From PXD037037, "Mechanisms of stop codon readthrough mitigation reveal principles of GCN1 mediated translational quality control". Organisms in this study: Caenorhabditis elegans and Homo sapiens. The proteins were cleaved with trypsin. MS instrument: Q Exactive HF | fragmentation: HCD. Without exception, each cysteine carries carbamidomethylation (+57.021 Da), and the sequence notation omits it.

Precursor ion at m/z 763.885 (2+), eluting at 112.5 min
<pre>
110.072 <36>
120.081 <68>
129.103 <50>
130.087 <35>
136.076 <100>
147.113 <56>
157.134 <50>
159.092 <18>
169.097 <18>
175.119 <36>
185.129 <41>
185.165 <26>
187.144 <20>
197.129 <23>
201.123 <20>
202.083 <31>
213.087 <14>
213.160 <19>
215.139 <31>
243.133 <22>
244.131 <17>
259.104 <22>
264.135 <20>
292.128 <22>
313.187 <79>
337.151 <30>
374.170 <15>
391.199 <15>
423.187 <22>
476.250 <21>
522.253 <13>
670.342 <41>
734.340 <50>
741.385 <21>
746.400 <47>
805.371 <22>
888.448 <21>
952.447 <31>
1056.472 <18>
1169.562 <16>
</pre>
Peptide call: AIQYVFAPDVM[+15.9949]EK [99%]
Chemical formula: C70H107N15O21S
Calculated mass: 1525.7487 Da
Share of listed intensity explained: 62%
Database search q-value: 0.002
Protein match: Condensin complex subunit 1 (dpy-28, Q9U2M1)
Species: Caenorhabditis elegans
Measured neutral mass: 1525.755 Da
Order not fixed by the main ion series: A1-I2, P8-V10, M11-E12
Peaks accounted for: 120.081 imm. F; 129.103 y1-H2O; 130.087 y1-NH3; 136.076 imm. Y; 147.113 y1; 157.134 a2; 169.097 int(AP); 185.129 b2; 213.087 int(PD); 264.135 int(QY-CO); 292.128 int(QY); 313.187 b3; 391.199 int(QYV); 423.187 y3; 476.250 b4; 670.342 y6-CH4SO; 734.340 y6; 805.371 y7; 888.448 y8-CH4SO; 952.447 y8